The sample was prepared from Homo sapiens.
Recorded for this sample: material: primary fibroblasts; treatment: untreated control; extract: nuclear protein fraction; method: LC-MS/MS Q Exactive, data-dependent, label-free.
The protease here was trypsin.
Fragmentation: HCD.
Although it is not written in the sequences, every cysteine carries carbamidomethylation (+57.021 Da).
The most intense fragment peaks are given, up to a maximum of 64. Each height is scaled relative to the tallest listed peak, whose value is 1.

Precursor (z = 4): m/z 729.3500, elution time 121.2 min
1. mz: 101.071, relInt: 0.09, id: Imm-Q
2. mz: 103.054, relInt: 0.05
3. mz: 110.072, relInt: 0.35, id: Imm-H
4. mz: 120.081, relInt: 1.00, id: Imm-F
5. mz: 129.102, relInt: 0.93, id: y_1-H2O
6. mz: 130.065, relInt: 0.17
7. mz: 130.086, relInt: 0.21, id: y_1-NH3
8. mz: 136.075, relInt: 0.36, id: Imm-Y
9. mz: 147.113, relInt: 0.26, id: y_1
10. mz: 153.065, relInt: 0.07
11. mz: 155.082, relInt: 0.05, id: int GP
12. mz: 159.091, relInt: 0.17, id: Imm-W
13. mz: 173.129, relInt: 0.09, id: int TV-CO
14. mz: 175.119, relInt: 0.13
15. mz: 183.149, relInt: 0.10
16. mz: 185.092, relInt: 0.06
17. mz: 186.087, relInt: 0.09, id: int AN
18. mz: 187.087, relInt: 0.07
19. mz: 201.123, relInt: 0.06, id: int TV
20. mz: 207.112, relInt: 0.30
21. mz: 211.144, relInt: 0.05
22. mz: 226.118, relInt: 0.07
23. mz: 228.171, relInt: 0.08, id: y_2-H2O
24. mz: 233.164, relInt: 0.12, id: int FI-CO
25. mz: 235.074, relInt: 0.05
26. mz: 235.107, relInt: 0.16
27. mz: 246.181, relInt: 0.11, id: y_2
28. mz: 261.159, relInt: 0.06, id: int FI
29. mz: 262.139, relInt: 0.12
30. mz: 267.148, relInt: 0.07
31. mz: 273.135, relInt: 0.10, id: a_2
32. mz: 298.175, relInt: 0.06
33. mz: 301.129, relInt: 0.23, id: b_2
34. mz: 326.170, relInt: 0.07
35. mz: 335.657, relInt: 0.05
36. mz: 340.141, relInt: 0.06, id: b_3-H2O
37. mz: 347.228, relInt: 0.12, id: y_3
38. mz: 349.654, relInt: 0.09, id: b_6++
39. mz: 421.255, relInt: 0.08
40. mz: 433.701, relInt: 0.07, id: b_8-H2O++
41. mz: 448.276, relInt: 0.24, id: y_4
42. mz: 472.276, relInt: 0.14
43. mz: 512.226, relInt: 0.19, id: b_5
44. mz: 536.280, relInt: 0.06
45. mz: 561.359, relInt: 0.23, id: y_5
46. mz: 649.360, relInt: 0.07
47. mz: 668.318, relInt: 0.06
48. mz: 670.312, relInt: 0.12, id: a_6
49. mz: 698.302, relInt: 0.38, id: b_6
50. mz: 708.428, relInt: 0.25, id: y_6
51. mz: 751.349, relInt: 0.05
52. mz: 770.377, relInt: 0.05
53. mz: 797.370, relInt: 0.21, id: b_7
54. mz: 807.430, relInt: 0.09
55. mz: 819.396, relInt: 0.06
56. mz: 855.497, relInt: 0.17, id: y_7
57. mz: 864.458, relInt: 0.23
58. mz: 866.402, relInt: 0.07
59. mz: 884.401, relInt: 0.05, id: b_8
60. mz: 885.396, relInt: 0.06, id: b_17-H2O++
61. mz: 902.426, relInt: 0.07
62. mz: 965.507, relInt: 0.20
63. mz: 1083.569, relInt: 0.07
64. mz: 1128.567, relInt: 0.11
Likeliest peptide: HYGPGWVSMANAGKDTN(deam)GSQFFITTVK
Conf.: 65%
Alternatives: HYGPGWVSMAN(deam)AGKDTNGSQFFITTVK [15%]; HYGPGWVSMANAGKDTNGSQ(deam)FFITTVK [5%]
Protein: Peptidyl-prolyl cis-trans isomerase B (PPIB, P23284) | Neutral mass: 2913.371 Da